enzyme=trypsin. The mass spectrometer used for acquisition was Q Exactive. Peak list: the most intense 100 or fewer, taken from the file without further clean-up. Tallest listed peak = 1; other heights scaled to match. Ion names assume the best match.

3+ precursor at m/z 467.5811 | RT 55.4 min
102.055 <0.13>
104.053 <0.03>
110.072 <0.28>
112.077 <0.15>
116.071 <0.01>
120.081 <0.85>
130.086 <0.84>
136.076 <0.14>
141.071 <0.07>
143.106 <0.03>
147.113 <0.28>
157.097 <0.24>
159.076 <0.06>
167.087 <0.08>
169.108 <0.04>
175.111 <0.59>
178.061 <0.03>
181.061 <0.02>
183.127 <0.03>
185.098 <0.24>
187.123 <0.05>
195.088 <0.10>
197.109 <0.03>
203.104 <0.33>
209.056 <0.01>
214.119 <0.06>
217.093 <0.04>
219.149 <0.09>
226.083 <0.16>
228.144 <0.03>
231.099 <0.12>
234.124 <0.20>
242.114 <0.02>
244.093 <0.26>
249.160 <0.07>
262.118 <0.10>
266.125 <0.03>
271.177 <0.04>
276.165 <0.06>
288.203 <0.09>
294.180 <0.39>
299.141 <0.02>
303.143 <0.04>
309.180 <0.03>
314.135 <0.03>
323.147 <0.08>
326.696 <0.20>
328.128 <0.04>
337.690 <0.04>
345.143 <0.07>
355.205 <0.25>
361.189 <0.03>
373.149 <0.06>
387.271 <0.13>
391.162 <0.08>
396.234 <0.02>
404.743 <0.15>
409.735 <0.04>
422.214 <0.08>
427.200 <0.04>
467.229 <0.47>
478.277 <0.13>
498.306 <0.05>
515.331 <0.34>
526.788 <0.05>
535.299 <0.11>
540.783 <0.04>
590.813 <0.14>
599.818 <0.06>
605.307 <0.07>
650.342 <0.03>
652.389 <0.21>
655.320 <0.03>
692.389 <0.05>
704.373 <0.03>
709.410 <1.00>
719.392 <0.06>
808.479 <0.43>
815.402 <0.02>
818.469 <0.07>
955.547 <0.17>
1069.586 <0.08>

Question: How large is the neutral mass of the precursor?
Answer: First m/z − 1.00728, then × 3: 1399.721 Da.

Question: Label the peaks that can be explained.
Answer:
immonium E	102.06
immonium H	110.07
immonium F	120.08
int VG	157.10
int GH	195.09
b2	203.10
int EN-H2O	226.08
int TE	231.10
int NF-CO	234.12
int EN	244.09
int NF	262.12
int HQ	266.13
y2-NH3	271.18
y2	288.20
b3-H2O	314.14
int GHQ	323.15
y5++	326.70
int TEN	345.14
y6++	355.21
int NFV	361.19
int ENF-H2O	373.15
y3	387.27
int ENF	391.16
y7-NH3++	396.23
y7++	404.74
int VGHQ	422.21
y8++	478.28
y4-NH3	498.31
y4	515.33
y9-NH3++	526.79
y9++	535.30
y10-H2O++	590.81
y10++	599.82
y11++	650.34
y5	652.39
y6-NH3	692.39
y6	709.41
y7	808.48
y8	955.55
y9	1069.59

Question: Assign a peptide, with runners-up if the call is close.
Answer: TTENFVGHQVLR
Estimated confidence: 99%
Competing matches: -

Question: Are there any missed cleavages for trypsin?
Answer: Missed sites: 0.

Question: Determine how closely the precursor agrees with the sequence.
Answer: Expected m/z 467.5809; deviation +0.5 ppm.

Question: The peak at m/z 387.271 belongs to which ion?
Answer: What appears at m/z 387.271 is y3, namely the last 3 residues (VLR), charge 1+.

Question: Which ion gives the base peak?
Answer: You are looking at y6 at m/z 709.410, which corresponds to the last 6 residues (GHQVLR), charge 1+.